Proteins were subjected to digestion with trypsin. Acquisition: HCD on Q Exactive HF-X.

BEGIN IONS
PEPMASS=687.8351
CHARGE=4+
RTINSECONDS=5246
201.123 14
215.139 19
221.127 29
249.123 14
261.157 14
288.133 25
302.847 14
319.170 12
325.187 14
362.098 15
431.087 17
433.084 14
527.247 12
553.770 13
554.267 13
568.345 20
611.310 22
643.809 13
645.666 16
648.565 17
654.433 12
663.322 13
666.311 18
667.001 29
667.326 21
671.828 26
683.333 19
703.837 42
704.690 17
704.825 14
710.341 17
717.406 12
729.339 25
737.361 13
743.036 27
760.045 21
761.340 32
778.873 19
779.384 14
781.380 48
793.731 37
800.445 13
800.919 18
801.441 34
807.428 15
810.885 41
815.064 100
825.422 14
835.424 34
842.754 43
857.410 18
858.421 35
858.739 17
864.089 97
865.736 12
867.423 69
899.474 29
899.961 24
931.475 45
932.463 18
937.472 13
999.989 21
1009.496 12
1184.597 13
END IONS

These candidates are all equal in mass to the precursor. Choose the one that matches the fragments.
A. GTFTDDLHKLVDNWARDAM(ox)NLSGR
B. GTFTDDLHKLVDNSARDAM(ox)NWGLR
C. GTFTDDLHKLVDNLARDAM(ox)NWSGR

A: GTFTDDLHKLVDNWARDAM(ox)NLSGR. b and y ions with a match: 17 for A, 14 for B and 15 for C.

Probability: 99%
Labelled peaks: 201.123: internal LS, 221.127: internal TF-CO, 249.123: internal TF, 288.133: b3-H2O, 319.170: y3, 553.770: y10^2, 554.267: y10^2 M+1, 663.322: b12-NH3^2, 667.001: y17^3, 671.828: b12^2, 683.333: parent-H2O^4, 703.837: y12^2, 704.690: y18^3, 743.036: y19^3, 761.340: y13^2, 781.380: y20^3, 810.885: y14^2, 815.064: y21^3, 835.424: y15-CH4SO^2, 857.410: b15^2, 858.421: y15-H2O^2, 858.739: b23^3, 864.089: y22^3, 867.423: y15^2, 899.474: y16-CH4SO^2, 931.475: y16^2, 999.989: y17^2